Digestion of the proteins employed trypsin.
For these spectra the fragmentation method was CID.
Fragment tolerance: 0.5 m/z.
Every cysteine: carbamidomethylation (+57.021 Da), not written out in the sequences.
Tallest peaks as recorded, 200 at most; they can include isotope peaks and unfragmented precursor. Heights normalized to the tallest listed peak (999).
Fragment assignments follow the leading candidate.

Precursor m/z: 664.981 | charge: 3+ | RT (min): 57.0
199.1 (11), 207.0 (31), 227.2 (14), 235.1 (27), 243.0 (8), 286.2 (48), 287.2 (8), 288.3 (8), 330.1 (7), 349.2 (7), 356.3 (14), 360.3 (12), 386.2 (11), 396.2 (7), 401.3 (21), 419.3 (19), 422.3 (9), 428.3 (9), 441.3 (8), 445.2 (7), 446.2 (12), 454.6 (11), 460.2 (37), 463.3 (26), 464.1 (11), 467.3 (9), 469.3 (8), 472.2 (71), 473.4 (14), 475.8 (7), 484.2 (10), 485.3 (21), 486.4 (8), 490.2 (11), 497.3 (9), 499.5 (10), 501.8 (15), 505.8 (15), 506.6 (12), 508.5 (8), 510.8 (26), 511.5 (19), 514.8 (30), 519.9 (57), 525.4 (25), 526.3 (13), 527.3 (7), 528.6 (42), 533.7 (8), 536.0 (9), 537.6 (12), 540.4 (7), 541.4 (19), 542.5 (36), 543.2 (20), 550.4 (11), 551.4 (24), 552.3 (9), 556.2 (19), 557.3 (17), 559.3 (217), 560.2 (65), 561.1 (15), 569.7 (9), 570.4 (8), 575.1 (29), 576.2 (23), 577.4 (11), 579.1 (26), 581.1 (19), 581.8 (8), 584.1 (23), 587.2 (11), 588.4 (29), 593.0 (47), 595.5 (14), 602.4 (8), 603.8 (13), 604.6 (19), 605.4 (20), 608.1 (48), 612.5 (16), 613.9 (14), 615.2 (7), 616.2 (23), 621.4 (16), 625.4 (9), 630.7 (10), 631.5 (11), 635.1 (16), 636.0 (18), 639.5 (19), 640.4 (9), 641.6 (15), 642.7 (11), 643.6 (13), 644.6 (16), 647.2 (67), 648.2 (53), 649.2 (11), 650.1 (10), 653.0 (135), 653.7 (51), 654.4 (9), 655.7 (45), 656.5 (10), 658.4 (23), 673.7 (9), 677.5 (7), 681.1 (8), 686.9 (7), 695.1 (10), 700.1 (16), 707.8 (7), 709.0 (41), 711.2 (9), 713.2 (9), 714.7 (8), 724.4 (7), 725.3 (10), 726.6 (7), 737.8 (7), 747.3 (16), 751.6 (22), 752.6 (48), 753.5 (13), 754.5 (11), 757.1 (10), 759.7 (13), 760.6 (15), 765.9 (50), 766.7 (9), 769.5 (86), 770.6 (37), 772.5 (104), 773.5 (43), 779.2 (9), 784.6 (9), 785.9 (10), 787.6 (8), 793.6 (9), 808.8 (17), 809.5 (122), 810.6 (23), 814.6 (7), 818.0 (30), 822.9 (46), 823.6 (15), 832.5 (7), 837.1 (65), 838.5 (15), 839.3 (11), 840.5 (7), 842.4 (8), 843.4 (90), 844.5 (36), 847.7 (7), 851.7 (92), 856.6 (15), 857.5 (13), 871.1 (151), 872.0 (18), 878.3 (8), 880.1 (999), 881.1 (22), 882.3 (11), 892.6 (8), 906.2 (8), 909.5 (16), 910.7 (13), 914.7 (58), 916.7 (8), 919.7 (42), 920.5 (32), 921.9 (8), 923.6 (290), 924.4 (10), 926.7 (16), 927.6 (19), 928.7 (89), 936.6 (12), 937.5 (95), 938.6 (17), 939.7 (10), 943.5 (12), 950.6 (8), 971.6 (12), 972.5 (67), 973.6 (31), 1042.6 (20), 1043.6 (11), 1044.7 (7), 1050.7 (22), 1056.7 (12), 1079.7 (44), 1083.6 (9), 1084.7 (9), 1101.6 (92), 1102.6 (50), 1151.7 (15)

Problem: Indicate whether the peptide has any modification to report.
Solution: Yes. To report: a heavy SILAC label on K19.

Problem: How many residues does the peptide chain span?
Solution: Length: 19 residues.

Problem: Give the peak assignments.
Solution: b2 = 235.1, y3-H2O = 401.3, b5 = 463.3, b6-H2O = 559.3, b12++ = 593.0, y5 = 605.4, y13++ = 709.0, y14++ = 765.9, y7 = 809.5, y7 iso1 = 810.6, y15++ = 822.9, y16++ = 851.7, y17-H2O++ = 871.1, y17++ = 880.1, y18++ = 923.6, y8 = 937.5, y8 iso1 = 938.6, y9 = 1050.7

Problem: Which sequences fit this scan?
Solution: FSGGNNAGHTIQFGGETYK[Label:13C(6)15N(2)] [99%]

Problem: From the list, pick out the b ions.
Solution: b2, b5 and b12.

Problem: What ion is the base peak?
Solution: The signal at m/z 880.1 corresponds to y17++, namely the last 17 residues (GGNNAGHTIQFGGETYK), charge 2+.